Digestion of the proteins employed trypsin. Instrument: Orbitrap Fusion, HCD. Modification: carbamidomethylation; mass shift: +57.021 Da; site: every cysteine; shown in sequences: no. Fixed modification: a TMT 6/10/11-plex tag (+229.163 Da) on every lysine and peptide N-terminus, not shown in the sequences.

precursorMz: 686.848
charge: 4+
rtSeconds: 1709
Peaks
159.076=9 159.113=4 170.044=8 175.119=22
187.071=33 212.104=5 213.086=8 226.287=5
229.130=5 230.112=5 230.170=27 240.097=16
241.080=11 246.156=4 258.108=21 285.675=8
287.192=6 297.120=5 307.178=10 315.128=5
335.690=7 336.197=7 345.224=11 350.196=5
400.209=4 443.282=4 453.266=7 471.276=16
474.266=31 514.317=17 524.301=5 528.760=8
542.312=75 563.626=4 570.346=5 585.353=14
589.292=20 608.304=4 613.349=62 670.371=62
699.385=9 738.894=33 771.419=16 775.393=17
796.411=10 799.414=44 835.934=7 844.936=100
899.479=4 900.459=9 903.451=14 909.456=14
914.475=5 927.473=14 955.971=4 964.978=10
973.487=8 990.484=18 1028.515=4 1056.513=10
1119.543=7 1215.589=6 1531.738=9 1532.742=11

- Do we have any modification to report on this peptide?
  The answer is no.

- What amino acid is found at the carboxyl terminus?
  Arginine, written R.

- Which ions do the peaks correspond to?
  y1 175.119
y2 246.156
y3 345.224
y4 474.266
y5 589.292
y7 775.393
y9 903.451
y10 990.484
y12++ 738.894
y13++ 796.411
y14++ 844.936
y14+++ 563.626
y15++ 909.456
y16++ 973.487
b1 287.192
b3 471.276
b4 542.312
b5 613.349
b6 670.371
b7 799.414
b8 927.473
b9 1056.513
y2-NH3 229.130
y14-H2O++ 835.934
y15-H2O++ 900.459
y16-NH3++ 964.978
b3-H2O 453.266
b4-H2O 524.301
a3 443.282
a4 514.317
a5 585.353
a7 771.419
a8 899.479
a9 1028.515
internal SA 159.076
internal GE 187.071
internal SAA-H2O 212.104
internal PD 213.086
internal SAA 230.112
internal EQ-H2O 240.097
internal EQ 258.108
internal GEQ-H2O 297.120
internal GEQ 315.128
internal PDK 570.346
internal EPDK 699.385
tag ion 230.170

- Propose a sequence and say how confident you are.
  GPSAAGEQEPDKESGASVDEVAR (confident, 99%)